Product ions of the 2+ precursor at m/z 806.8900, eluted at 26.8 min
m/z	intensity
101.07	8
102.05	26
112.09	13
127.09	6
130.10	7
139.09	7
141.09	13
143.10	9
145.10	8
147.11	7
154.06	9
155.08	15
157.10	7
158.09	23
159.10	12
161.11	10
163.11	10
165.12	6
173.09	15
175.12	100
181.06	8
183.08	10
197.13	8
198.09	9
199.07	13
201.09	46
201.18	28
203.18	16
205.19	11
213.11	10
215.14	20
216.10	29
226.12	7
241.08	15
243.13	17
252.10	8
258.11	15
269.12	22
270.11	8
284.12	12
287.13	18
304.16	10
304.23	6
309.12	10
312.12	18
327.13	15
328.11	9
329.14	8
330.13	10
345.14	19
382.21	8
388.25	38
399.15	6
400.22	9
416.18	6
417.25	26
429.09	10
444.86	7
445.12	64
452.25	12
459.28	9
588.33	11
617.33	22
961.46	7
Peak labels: 101.07 (imm Q) | 102.05 (imm E) | 112.09 (imm R-NH3) | 158.09 (y1-NH3) | 175.12 (y1) | 287.13 (y2-NH3) | 304.16 (y2) | 312.12 (int. EAE-H2O) | 327.13 (int. ESQ-H2O) | 329.14 (int. QEA) | 330.13 (int. EAE) | 345.14 (int. ESQ) | 400.22 (y3-NH3) | 416.18 (int. AESQ) | 417.25 (y3) | 452.25 (b1) | 459.28 (b2-CH4SO) | 588.33 (b3-CH4SO) | 617.33 (y5) | 961.46 (y8)
Top hit: (+304.21)-M(+15.99)AESQEAELER 99%
Modifications: an iTRAQ 8-plex tag on the N-terminus and oxidation on M1; Molecular formula: C58[13C]7H109N18[15N]O26S; Theoretical neutral mass: 1611.7717 Da; Precursor error: -3.9 ppm; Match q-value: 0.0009

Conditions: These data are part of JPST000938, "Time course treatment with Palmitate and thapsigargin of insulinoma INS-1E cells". The sample material stems from Rattus rattus. Experimental condition: material: INS-1E insulinoma cells; strain: INS-1E. Protease used: trypsin. Fragment spectra were generated by HCD and measured on LTQ Orbitrap Velos.